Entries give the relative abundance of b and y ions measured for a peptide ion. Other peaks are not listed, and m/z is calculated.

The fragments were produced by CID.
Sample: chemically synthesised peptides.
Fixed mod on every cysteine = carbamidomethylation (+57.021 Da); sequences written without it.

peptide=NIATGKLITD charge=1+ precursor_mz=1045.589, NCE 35
<pre>
299.171: 1 b3
400.219: 10 b4
457.241: 4 b5
461.261: 1 y4
585.336: 17 b6
589.356: 5 y5
646.377: 9 y6
698.420: 65 b7
747.425: 20 y7
811.504: 100 b8
818.462: 16 y8
912.551: 39 b9
931.546: 2 y9
</pre>

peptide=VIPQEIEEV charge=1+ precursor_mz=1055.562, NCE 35
<pre>
310.213: 1 b3
376.171: 1 y3
438.271: 1 b4
489.255: 1 y4
567.314: 3 b5
618.298: 1 y5
680.398: 10 b6
746.357: 1 y6
809.440: 10 b7
843.409: 100 y7
938.483: 24 b8
956.494: 1 y8
</pre>

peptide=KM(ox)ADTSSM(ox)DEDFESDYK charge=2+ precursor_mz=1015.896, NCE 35
<pre>
310.176: 38 y2
425.203: 3 y3
462.202: 17 b4
500.192: 2 b9++
512.235: 26 y4
563.249: 5 b5
574.225: 1 y9++
622.226: 1 b11++
641.278: 8 y5
650.281: 5 b6
691.259: 1 y11++
734.775: 1 y12++
737.313: 5 b7
760.282: 3 b13++
785.299: 3 y13++
788.346: 68 y6
803.798: 2 b14++
842.812: 1 y14++
861.311: 7 b15++
878.331: 1 y15++
884.349: 7 b8
903.373: 20 y7
942.843: 34 b16++
951.848: 100 y16++
999.376: 35 b9
1032.416: 40 y8
1128.418: 9 b10
1147.443: 19 y9
1243.445: 43 b11
1294.478: 9 y10
1381.510: 17 y11
1390.514: 8 b12
1468.542: 16 y12
1519.556: 14 b13
1569.590: 41 y13
1684.617: 10 y14
1721.615: 50 b15
1755.654: 12 y15
1884.679: 3 b16
1902.689: 3 y16
</pre>

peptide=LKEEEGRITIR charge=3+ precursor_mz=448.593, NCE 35
<pre>
175.119: 1 y1
186.118: 1 b3++
195.129: 1 y3++
242.186: 3 b2
288.203: 1 y2
315.161: 1 b5++
329.722: 1 y5++
358.232: 17 y6++
371.229: 2 b3
389.251: 1 y3
421.722: 1 b7++
422.754: 4 y7++
478.264: 1 b8++
487.275: 7 y8++
500.271: 1 b4
502.335: 1 y4
551.796: 100 y9++
585.330: 1 b10++
615.844: 9 y10++
629.314: 2 b5
658.436: 1 y5
686.336: 1 b6
715.457: 1 y6
842.437: 1 b7
844.500: 1 y7
955.521: 1 b8
973.543: 1 y8
1056.568: 1 b9
</pre>

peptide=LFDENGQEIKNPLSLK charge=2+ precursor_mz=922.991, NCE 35
<pre>
260.197: 1 y2
261.160: 1 b2
347.229: 21 y3
376.187: 6 b3
460.313: 6 y4
505.229: 5 b4
521.319: 3 y9++
557.366: 84 y5
585.348: 3 y10++
613.859: 7 y11++
619.272: 11 b5
670.880: 33 y12++
671.409: 85 y6
676.294: 7 b6
693.338: 6 b12++
735.402: 69 y13++
792.915: 100 y14++
793.396: 100 b14++
799.504: 77 y7
804.352: 9 b7
849.938: 9 b15++
866.449: 24 y15++
912.588: 44 y8
933.395: 10 b8
1041.630: 43 y9
1046.479: 23 b9
1169.689: 14 y10
1174.574: 15 b10
1226.710: 45 y11
1288.617: 48 b11
1340.753: 24 y12
1385.670: 3 b12
1469.796: 4 y13
1498.754: 33 b13
1584.823: 5 y14
1585.786: 18 b14
1698.870: 8 b15
1731.891: 1 y15
</pre>

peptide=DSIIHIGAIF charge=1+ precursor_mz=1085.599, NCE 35
<pre>
316.150: 1 b3
350.207: 1 y3
407.229: 1 y4
429.234: 1 b4
520.313: 2 y5
566.293: 22 b5
657.372: 15 y6
679.377: 43 b6
736.399: 11 b7
770.456: 4 y7
807.436: 58 b8
883.540: 1 y8
920.520: 100 b9
970.572: 10 y9
</pre>

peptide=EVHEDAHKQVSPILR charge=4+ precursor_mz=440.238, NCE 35
<pre>
175.119: 1 y1
183.592: 2 b3++
201.147: 1 y3++
229.118: 1 b2
249.674: 28 y4++
273.452: 1 b7+++
288.203: 11 y2
293.190: 3 y5++
305.627: 1 b5++
316.151: 1 b8+++
341.146: 1 b6++
359.889: 1 y9+++
366.177: 1 b3
383.568: 100 y10+++
391.860: 1 b10+++
401.287: 8 y3
420.870: 16 b11+++
464.925: 5 y12+++
470.801: 2 y8++
473.723: 1 b8++
490.916: 1 b13+++
495.220: 1 b4
498.340: 74 y4
510.611: 17 y13+++
539.330: 1 y9++
543.634: 1 y14+++
585.372: 3 y5
587.286: 2 b10++
610.247: 9 b5
630.802: 5 b11++
632.362: 2 y11++
679.328: 1 b12++
681.284: 1 b6
684.440: 1 y6
735.870: 1 b13++
765.413: 1 y13++
792.412: 1 b14++
812.499: 1 y7
818.343: 1 b7
946.438: 1 b8
</pre>